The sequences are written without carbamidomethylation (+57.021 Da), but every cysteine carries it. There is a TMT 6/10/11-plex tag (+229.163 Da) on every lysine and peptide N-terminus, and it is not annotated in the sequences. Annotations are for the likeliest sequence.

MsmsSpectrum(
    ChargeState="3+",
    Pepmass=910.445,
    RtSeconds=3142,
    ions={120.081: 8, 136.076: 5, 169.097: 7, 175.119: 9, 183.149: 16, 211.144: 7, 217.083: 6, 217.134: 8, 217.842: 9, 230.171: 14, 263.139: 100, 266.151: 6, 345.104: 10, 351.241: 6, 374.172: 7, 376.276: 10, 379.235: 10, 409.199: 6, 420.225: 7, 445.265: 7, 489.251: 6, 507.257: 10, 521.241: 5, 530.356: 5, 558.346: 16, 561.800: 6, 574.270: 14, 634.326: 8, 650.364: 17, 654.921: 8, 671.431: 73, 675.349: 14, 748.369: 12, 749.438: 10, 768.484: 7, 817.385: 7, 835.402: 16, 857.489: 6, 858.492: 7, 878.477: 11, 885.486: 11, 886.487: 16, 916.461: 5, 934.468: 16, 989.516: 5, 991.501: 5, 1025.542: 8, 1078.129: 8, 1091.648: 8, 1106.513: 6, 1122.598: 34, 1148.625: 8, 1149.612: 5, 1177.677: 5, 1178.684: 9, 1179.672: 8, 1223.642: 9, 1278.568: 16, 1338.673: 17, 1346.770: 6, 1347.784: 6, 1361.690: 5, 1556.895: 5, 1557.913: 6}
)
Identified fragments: 1122.598: y9; 650.364: y5; 1338.673: y11; 934.468: b6; 835.402: b5; 1278.568: b10; 230.171: intact tag; 748.369: b4; 878.477: y7; 749.438: y6; 345.104: internal GN[+0.9840]GD; 175.119: y1; 1223.642: y10; 634.326: b3; 120.081: imm(F); 1025.542: y8; 374.172: internal PFE; 817.385: b5-H2O; 1106.513: b8; 561.800: y9++; 916.461: b6-H2O; 991.501: b7; 521.241: b2
Sequence: MCINSVGN[+0.9840]GDIDTPFEVSQFLR (prob. 98%)
Modifications: deamidation on N8 | Calculated mass: 2728.3039 Da | Matched intensity: 34% | Backbone bonds with an ion: 16 of 21 | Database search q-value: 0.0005 | Source protein: Translin-associated protein X (Tsnax, Q9JHB5) | Protein positions: 201-222 | Protein's organism: Rattus norvegicus

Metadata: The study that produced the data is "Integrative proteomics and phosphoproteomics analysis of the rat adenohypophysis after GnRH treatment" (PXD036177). This one is from Rattus norvegicus. Recorded for this sample: material: adenohypophysis; multiplexed conditions: negative control and GnRH (gonadorelin) treated. Digestion of the proteins employed trypsin. Instrument: Q Exactive HF (fragmentation by HCD).